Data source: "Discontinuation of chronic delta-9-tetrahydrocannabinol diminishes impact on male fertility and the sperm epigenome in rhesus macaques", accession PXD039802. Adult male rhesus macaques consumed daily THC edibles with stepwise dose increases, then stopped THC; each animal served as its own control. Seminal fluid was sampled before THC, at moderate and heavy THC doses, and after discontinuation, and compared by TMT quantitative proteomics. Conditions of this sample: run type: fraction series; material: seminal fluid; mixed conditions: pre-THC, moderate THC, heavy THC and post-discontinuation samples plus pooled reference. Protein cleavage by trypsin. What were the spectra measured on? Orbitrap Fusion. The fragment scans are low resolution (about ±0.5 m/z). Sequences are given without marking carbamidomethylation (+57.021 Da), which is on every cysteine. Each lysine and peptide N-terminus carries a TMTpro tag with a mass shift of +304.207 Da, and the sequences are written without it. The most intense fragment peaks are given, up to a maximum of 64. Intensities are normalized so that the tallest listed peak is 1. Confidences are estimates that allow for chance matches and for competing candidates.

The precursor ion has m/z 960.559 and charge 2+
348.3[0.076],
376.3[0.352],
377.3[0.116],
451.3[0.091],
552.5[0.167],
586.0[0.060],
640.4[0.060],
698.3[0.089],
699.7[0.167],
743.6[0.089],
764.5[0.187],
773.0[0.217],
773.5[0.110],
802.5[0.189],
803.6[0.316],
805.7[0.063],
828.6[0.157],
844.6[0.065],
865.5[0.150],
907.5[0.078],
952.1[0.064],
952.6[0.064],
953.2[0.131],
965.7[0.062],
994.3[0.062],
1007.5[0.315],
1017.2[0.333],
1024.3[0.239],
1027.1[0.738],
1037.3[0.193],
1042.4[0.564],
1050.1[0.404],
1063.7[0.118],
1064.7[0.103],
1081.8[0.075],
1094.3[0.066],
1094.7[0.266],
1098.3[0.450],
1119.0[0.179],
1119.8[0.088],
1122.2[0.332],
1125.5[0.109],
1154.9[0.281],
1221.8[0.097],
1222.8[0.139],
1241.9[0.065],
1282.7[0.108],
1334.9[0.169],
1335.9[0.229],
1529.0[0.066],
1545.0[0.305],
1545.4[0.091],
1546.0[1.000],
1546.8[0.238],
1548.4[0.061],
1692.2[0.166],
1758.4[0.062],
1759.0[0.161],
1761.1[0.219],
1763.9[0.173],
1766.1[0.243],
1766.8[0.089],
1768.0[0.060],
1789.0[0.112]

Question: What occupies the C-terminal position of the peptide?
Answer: Lysine (K)

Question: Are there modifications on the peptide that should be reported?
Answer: Negative.

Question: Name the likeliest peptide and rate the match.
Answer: APILQQYYSTK
Assignment confidence: 99%
Other candidates: none

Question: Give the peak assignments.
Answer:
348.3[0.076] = a1,
376.3[0.352] = b1,
377.3[0.116] = b1 isotope,
451.3[0.091] = y1,
552.5[0.167] = y2,
586.0[0.060] = ?,
640.4[0.060] = ?,
698.3[0.089] = ?,
699.7[0.167] = b4,
743.6[0.089] = ?,
764.5[0.187] = ?,
773.0[0.217] = y10^2+,
773.5[0.110] = ?,
802.5[0.189] = y4,
803.6[0.316] = ?,
805.7[0.063] = ?,
828.6[0.157] = ?,
844.6[0.065] = ?,
865.5[0.150] = ?,
907.5[0.078] = ?,
952.1[0.064] = ?,
952.6[0.064] = ?,
953.2[0.131] = ?,
965.7[0.062] = y5,
994.3[0.062] = ?,
1007.5[0.315] = ?,
1017.2[0.333] = ?,
1024.3[0.239] = ?,
1027.1[0.738] = ?,
1037.3[0.193] = ?,
1042.4[0.564] = ?,
1050.1[0.404] = ?,
1063.7[0.118] = ?,
1064.7[0.103] = ?,
1081.8[0.075] = ?,
1094.3[0.066] = ?,
1094.7[0.266] = ?,
1098.3[0.450] = ?,
1119.0[0.179] = b7,
1119.8[0.088] = ?,
1122.2[0.332] = ?,
1125.5[0.109] = ?,
1154.9[0.281] = ?,
1221.8[0.097] = y7,
1222.8[0.139] = ?,
1241.9[0.065] = ?,
1282.7[0.108] = ?,
1334.9[0.169] = y8,
1335.9[0.229] = ?,
1529.0[0.066] = ?,
1545.0[0.305] = y10,
1545.4[0.091] = ?,
1546.0[1.000] = ?,
1546.8[0.238] = ?,
1548.4[0.061] = ?,
1692.2[0.166] = ?,
1758.4[0.062] = ?,
1759.0[0.161] = ?,
1761.1[0.219] = ?,
1763.9[0.173] = ?,
1766.1[0.243] = ?,
1766.8[0.089] = ?,
1768.0[0.060] = ?,
1789.0[0.112] = ?

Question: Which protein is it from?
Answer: Protein-glutamine gamma-glutamyltransferase 4 (TGM4, A0A5F8AHV0), residues 250 to 260; the same sequence is also encoded elsewhere (other genes: 1).